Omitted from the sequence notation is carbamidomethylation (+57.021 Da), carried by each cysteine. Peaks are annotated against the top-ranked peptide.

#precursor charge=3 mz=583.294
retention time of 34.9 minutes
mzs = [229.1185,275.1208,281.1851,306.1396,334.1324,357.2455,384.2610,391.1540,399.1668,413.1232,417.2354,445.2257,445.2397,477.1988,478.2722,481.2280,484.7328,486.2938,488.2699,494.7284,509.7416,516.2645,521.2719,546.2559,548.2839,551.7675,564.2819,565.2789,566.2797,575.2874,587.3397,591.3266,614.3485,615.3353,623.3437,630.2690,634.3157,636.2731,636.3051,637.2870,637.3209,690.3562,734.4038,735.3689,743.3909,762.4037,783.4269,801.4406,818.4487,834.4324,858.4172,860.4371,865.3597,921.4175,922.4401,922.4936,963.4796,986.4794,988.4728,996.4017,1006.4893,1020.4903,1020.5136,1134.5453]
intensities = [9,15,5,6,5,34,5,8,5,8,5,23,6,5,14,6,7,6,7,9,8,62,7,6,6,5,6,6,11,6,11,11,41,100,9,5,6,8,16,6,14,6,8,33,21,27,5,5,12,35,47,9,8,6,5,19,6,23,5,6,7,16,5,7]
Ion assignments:
  357.2455 y3
  486.2938 y4
  614.3485 y6
  743.3909 y7
  858.4172 y8
  986.4794 y9
  275.1208 b2
  445.2257 b4
  516.2645 b5
  615.3353 b6
  762.4037 b7
  1134.5453 b10
  484.7328 y9-H2O++
  988.4728 b9-NH3
  494.7284 b9-NH3++
  417.2354 a4
  488.2699 a5
  587.3397 a6
  734.4038 a7
Sequences that fit:
1. HHGLAVFQDEGAEPLK (secure, 99%)
PTMs: none
Formula: C78H118N22O24
Backbone bonds with an ion: 10 of 15
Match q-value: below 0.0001
Precursor neutral mass: 1746.860 Da
Peptide ends: one end was not made by the enzyme

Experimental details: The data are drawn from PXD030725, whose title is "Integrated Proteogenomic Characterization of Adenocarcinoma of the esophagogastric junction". The sample is from Homo sapiens. Cleavage enzyme: trypsin. For these measurements the instrument was autoflex.